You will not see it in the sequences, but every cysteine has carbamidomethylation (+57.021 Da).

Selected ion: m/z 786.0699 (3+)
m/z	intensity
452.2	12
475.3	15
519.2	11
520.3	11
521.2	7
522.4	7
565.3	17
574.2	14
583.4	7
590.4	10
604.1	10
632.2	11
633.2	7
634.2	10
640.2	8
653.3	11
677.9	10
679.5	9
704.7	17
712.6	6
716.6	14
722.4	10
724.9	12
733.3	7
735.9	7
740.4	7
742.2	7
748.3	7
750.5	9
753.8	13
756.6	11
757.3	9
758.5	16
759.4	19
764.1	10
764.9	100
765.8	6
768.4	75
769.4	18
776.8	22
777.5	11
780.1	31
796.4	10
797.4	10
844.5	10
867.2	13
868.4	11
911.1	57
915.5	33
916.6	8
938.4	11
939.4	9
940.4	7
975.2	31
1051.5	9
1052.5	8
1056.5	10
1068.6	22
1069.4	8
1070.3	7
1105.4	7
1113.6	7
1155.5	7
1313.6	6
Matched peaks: 519.2 (b4-NH3) | 565.3 (a5) | 604.1 (y11^2) | 716.6 (y7) | 724.9 (y14^2) | 757.3 (b14^2) | 780.1 (precursor-H2O^3) | 844.5 (y8) | 911.1 (y18^2) | 915.5 (y9) | 916.6 (y9 13C) | 975.2 (y19^2) | 1051.5 (a10) | 1056.5 (y20^2) | 1313.6 (b12)
Possible sequences:
1. M(+15.99)PYKGSVENGAYKAQGVQLTAK | 0.99
Formula: C103H166N28O33S; Precursor mass error: -0.6 ppm; Matched intensity: 29%; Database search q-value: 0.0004; From protein: Outer membrane protein A (ompA, P0A911); Position in protein: 82-103; Taxon: Escherichia coli

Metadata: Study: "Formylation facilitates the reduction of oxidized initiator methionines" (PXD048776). Sample organism: Escherichia coli. The sample: method: C18 nanoLC, Orbitrap Fusion Lumos, positive mode, DDA CID. Protein cleavage by trypsin. For these spectra the fragmentation method was CID. Fragment tolerance: 0.5 m/z.